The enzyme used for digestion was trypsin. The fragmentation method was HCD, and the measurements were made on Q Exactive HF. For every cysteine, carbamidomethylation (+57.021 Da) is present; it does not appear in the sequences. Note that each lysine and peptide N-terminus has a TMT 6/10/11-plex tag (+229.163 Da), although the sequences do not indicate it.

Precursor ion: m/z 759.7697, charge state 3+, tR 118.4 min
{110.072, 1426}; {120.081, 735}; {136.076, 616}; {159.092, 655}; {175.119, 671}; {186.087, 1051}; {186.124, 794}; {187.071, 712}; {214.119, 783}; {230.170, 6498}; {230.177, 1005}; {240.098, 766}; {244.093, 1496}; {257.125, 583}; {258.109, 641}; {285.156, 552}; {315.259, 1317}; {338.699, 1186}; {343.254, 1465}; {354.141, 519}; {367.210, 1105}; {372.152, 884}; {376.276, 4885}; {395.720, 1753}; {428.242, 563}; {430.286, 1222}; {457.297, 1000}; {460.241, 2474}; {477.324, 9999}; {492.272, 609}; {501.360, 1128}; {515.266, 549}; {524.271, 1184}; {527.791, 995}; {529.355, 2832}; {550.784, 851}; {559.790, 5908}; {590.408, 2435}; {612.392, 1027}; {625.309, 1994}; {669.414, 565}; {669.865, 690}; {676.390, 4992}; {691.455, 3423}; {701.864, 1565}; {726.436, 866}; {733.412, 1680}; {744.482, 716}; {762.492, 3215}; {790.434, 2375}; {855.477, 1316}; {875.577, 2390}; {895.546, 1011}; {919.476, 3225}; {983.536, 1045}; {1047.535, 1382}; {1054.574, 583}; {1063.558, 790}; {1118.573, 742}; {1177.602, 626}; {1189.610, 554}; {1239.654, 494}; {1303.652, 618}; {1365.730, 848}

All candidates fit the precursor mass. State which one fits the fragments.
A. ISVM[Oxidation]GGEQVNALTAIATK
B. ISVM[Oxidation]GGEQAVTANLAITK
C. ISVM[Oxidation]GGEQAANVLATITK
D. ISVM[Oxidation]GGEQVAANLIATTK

Select C (ISVM[Oxidation]GGEQAANVLATITK).

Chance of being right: 99%
Matched peaks: 477.324 y2 | 230.170 cleaved tag | 676.390 b4 | 376.276 y1 | 691.455 y4 | 919.476 b7 | 762.492 y5 | 529.355 b3 | 590.408 y3 | 875.577 y6 | 790.434 b6 | 733.412 b5 | 244.093 internal GGE | 343.254 b1 | 1047.535 b8 | 315.259 a1 | 855.477 b7-CH4SO | 430.286 b2 | 501.360 a3 | 186.087 internal AN | 983.536 b8-CH4SO | 612.392 b4-CH4SO | 372.152 internal GGEQ | 726.436 b6-CH4SO | 186.124 internal NV-CO | 214.119 internal NV | 240.098 internal EQ-H2O | 1118.573 b9 | 744.482 y5-H2O | 187.071 internal GE | 258.109 internal EQ | 1303.652 b11 | 257.125 internal AAN | 1054.574 b9-CH4SO | 669.414 b5-CH4SO | 1189.610 b10 | 285.156 internal ANV | 1239.654 b11-CH4SO